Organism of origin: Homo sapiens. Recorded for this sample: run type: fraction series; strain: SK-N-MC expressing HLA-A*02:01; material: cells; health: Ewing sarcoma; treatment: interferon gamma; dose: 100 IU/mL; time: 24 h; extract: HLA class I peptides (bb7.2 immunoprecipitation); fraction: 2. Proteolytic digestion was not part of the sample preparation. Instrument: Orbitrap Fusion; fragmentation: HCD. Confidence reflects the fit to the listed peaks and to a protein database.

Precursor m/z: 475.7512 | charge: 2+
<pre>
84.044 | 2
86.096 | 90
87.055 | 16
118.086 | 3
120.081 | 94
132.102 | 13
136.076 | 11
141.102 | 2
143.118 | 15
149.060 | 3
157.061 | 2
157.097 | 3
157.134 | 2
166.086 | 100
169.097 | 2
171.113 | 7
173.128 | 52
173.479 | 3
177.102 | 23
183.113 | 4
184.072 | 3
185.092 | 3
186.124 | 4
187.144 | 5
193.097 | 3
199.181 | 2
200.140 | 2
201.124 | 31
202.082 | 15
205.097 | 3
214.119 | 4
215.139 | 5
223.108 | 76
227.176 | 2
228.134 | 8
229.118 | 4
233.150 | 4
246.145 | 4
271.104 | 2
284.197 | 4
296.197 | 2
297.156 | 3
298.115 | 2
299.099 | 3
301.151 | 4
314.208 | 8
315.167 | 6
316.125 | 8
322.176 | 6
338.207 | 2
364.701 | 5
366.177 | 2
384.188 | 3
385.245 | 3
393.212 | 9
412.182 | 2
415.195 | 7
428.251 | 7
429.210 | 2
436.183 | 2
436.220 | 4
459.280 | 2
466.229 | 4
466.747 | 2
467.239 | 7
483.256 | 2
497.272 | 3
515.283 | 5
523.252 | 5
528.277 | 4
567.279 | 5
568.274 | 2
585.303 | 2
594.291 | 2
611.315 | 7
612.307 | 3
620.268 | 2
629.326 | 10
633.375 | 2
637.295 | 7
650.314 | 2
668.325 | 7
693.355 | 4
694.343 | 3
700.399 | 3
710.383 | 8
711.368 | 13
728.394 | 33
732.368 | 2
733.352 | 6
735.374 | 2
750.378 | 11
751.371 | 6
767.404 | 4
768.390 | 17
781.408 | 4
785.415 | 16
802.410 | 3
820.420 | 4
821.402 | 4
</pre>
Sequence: SLINSNVGF [99%]
Chemical formula: C42H67N11O14
Calculated mass: 949.4869 Da
Precursor mass error: +1.0 ppm
Matched intensity: 77%
Bond coverage: 7 of 8
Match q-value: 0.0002
Protein match: Nucleolar RNA helicase 2 (DDX21, Q9NR30)
Residues: 628-636
Protein's organism: Homo sapiens
Fragment ions: y1 at 166.09, y2 at 223.11, y3 at 322.18, y4 at 436.22, y5 at 523.25, y6 at 637.30, y7 at 750.38, b2 at 201.12, b3 at 314.21, b4 at 428.25, b5 at 515.28, b6 at 629.33, b7 at 728.39, b8 at 785.42, y2-H2O at 205.10, y6-NH3 at 620.27, y7-H2O at 732.37, y7-NH3 at 733.35, b2-H2O at 183.11, b3-H2O at 296.20, b5-H2O at 497.27, b6-H2O at 611.32, b7-H2O at 710.38, b7-NH3 at 711.37, b8-H2O at 767.40, b8-NH3 at 768.39, a2 at 173.13, a7 at 700.40, precursor-H2O(2+) at 466.75, precursor-NH3(2+) at 467.24, int(VG) at 157.10, int(NS-H2O) at 184.07, int(NV-CO) at 186.12, int(LI-CO) at 199.18, int(IN-CO) at 200.14, int(NS) at 202.08, int(NV) at 214.12, int(LI) at 227.18, int(IN) at 228.13, int(INS-H2O) at 297.16, int(NSN-H2O) at 298.12, int(SNV) at 301.15, int(INS) at 315.17, int(NSN) at 316.13, int(NSNV) at 415.20, int(INSN) at 429.21, immonium L/I at 86.10, immonium N at 87.06, immonium F at 120.08